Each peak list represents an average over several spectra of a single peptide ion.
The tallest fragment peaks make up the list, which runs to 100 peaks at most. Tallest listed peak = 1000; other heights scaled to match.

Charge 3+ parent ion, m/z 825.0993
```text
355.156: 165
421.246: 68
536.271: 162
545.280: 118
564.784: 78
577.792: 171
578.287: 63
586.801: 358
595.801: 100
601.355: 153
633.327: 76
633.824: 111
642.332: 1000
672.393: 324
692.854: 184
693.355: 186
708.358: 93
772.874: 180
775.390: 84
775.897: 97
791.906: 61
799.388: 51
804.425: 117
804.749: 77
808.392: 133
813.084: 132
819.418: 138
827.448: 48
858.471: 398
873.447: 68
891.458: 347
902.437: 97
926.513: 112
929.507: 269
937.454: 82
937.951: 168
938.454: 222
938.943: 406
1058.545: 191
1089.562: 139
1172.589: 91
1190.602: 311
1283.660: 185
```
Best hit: LGIHPTANSPTTPQEAWAELIAR
P(correct): 90%
Other contenders: -
Modifications: none | Elemental formula: C110H173N31O34 | Calculated monoisotopic mass: 2472.2761 Da | Matched intensity: 76% | Bonds covered: 10 of 22
Assignments:
601.36  y5
672.39  y6
858.47  y7
929.51  y8
1058.55  y9
1283.66  y11
642.33  y11²⁺
692.85  y12²⁺
791.91  y14²⁺
421.25  b4
804.43  b8
891.46  b9
1089.56  b11
545.28  b11²⁺
1190.60  b12
595.80  b12²⁺
708.36  b14²⁺
772.87  b15²⁺
808.39  b16²⁺
633.33  y11-H2O²⁺
633.82  y11-NH3²⁺
873.45  b9-H2O
536.27  b11-H2O²⁺
1172.59  b12-H2O
586.80  b12-H2O²⁺
799.39  b16-H2O²⁺
819.42  p-NH3³⁺
355.16  internal-PQE
693.36  y12²⁺ M+1

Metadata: Sampled organism(s): Zea mays. Peptide fragmentation: CID.